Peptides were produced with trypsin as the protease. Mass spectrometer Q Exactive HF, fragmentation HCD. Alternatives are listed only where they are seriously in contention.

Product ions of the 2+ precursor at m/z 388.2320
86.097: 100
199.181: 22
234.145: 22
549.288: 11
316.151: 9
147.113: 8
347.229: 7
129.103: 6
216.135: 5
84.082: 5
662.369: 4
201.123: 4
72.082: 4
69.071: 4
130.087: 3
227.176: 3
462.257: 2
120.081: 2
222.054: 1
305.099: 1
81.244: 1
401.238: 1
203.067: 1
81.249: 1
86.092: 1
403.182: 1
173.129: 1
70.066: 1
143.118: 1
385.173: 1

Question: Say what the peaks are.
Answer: immonium L/I = 86.10 | a(2) = 199.18 | y(2) = 234.15 | y(5) = 549.29 | LSD internal = 316.15 | y(1) = 147.11 | y(3) = 347.23 | y(1)-H2O = 129.10 | y(2)-H2O = 216.14 | immonium K-NH3 = 84.08 | y(6) = 662.37 | LS internal = 201.12 | y(1)-NH3 = 130.09 | b(2) = 227.18 | y(4) = 462.26 | SD internal = 203.07 | SDIS internal = 403.18 | LS-CO internal = 173.13

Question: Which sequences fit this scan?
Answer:
* ILSDISK (0.99)